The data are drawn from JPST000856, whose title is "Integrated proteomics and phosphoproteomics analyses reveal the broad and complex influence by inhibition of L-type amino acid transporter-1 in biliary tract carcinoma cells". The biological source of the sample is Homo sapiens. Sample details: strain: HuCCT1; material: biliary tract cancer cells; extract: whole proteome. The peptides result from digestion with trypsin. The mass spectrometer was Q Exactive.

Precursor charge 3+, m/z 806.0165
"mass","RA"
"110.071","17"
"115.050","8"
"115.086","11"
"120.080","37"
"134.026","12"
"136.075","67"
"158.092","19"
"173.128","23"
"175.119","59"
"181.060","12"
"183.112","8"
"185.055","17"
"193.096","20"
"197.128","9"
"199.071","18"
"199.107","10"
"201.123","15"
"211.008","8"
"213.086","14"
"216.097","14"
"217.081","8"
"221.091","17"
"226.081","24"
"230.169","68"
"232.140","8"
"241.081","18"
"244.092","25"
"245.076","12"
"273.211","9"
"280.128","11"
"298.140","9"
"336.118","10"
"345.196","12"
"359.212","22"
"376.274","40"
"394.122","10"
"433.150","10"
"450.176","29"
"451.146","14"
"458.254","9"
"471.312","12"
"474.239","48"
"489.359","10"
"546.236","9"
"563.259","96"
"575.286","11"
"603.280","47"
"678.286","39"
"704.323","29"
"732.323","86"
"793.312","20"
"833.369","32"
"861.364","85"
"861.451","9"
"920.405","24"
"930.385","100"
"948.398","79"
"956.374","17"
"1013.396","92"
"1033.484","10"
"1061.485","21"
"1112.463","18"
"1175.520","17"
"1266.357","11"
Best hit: unknown
Precursor neutral mass: 2415.028 Da